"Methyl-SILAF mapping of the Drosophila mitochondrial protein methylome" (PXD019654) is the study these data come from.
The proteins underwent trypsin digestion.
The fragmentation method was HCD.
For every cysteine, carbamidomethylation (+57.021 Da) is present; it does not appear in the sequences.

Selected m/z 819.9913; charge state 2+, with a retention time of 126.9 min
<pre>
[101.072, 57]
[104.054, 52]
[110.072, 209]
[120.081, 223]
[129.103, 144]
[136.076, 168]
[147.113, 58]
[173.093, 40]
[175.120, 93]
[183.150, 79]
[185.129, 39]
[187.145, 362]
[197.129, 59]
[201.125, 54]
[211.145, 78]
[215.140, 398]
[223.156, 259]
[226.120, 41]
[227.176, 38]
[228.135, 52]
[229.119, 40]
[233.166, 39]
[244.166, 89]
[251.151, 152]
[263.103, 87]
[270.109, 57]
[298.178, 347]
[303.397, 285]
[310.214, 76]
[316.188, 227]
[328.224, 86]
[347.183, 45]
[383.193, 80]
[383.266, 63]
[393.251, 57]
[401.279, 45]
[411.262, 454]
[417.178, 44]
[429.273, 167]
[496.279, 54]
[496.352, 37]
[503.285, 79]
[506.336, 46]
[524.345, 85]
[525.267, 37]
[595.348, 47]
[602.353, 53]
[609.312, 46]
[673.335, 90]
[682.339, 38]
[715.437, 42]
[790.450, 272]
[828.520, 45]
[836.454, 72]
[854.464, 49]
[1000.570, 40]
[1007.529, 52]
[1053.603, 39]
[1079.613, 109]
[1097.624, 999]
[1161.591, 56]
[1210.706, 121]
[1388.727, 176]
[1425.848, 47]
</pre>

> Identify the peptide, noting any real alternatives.
* TITLLPGDIIVTGTPK (confidence 0.99)

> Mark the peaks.
147.113 [y1]; 244.166 [y2]; 503.285 [y5]; 602.353 [y6]; 715.437 [y7]; 828.520 [y8]; 1000.570 [y10]; 1097.624 [y11]; 1210.706 [y12]; 215.140 [b2]; 316.188 [b3]; 429.273 [b4]; 129.103 [y1-H2O]; 1079.613 [y11-H2O]; 197.129 [b2-H2O]; 298.178 [b3-H2O]; 411.262 [b4-H2O]; 524.345 [b5-H2O]; 187.145 [a2]; 401.279 [a4]; 183.150 [int LP-CO]; 201.125 [int VT]; 211.145 [int LP]; 227.176 [int LL]; 229.119 [int DI]; 270.109 [int PGD]; 310.214 [int ITL-H2O]; 328.224 [int ITL]; 383.193 [int LPGD]; 496.279 [int PGDII]; 595.348 [int PGDIIV]